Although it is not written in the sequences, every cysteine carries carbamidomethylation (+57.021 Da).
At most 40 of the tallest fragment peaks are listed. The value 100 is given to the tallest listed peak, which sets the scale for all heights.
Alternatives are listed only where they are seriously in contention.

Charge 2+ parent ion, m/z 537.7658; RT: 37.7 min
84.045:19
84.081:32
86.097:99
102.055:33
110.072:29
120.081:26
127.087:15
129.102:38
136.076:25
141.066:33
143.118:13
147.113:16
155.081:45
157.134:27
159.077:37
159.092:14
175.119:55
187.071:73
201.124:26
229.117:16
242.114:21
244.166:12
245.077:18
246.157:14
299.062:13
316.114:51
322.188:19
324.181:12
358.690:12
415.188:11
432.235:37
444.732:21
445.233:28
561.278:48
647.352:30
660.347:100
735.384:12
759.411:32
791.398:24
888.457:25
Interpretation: ADEVVEWAR (99%)
Elemental formula: C47H71N13O16
Calculated mass: 1073.5142 Da
Mass error: +2.7 ppm
Explained intensity: 51%
Bonds covered: 7 of 8
Stretches of unproven order: A1-D2
Fragment annotation: 84.045 immonium E-H2O, 102.055 immonium E, 159.077 a(2)+, 159.092 immonium W, 175.119 y(1)+, 187.071 b(2)+, 201.124 int(EV-CO), 229.117 int(EV), 245.077 int(DE), 246.157 y(2)+, 316.114 b(3)+, 432.235 y(3)+, 444.732 y(7)++, 561.278 y(4)+, 660.347 y(5)+, 759.411 y(6)+, 888.457 y(7)+

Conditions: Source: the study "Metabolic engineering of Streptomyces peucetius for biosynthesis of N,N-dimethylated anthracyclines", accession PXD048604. The sample originates from Streptomyces peucetius subsp. caesius. For digestion, trypsin was used. How were the spectra acquired? On Q Exactive HF, using HCD.